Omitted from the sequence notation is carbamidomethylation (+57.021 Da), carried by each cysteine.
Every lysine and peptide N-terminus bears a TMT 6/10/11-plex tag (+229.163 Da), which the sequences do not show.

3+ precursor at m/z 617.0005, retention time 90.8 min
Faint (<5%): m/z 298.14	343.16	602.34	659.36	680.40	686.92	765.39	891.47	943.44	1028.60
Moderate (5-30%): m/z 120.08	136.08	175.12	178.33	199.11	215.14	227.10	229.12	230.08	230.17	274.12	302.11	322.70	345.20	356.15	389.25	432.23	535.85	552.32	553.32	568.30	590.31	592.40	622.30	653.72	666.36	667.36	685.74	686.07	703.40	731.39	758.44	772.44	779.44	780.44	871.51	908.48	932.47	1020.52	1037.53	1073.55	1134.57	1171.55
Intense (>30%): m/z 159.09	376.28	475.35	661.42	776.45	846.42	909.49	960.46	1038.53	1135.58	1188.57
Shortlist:
* DSWLDNIDWVK	almost certain
Mods: only the fixed ones | Error: -1.4 ppm | Protein match: CD2 antigen cytoplasmic tail-binding protein 2 (CD2BP2, O95400) | Location: 117-127 | Residues the ladder does not order: W3-L4
Ion assignments: y1 376.28, y2 475.35, y3 661.42, y4 776.45, b1 345.20, b2 432.23, b4 731.39, b5 846.42, b6 960.46, b7 1073.55, b8 1188.57, y3-NH3^2 322.70, y4-H2O 758.44, b6-NH3 943.44, b8-NH3 1171.55, a3 590.31, a4 703.40, a6 932.47, int(LD) 229.12, int(DN) 230.08, int(SW) 274.12, int(DW) 302.11, int(LDN) 343.16, W immonium 159.09, tag ion 230.17

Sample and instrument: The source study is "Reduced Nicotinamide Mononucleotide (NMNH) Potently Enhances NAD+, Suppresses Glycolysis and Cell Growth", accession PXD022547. The specimen is from Homo sapiens. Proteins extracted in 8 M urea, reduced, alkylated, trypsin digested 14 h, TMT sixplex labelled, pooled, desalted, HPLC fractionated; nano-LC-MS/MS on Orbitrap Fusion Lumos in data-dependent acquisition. Experimental condition: material: cultured cells. enzyme=trypsin. Which instrument and fragmentation? Orbitrap Fusion Lumos and HCD.